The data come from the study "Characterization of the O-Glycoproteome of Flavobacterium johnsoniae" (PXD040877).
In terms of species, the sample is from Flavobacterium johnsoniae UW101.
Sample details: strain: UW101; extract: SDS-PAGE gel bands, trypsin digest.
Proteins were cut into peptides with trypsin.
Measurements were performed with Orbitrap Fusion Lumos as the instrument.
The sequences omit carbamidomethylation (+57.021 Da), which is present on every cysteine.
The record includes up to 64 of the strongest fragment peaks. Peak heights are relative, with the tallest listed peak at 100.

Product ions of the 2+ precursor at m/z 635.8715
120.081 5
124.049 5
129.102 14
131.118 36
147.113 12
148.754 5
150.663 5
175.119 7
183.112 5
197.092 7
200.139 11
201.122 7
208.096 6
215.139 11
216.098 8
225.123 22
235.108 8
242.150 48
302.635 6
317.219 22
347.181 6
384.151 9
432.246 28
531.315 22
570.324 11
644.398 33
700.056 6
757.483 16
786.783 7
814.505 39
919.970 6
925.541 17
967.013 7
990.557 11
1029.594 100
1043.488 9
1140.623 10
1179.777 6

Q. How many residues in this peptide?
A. Its length is 12 residues.

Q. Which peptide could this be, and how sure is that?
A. IQSQGLLVN[+0.9840]GLK
Estimated confidence: secure

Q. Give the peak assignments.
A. y10 at 1029.594 | b2 at 242.150 | y8 at 814.505 | y6 at 644.398 | y4 at 432.246 | b2-NH3 at 225.123 | y5 at 531.315 | y3 at 317.219 | y9-NH3 at 925.541 | y7 at 757.483 | y1-H2O at 129.102 | y1 at 147.113 | y11-H2O 2+ at 570.324 | y11-NH3 at 1140.623 | internal-QS at 216.098

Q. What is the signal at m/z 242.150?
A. The ion observed at m/z 242.150 is b2. It represents the first 2 residues (IQ), charge 1+.

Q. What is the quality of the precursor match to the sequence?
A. The error is -0.6 ppm, given a calculated m/z of 635.8719.

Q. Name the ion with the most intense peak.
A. The signal at m/z 1029.594 is annotated y10: the last 10 residues (SQGLLVNGLK), charge 1+.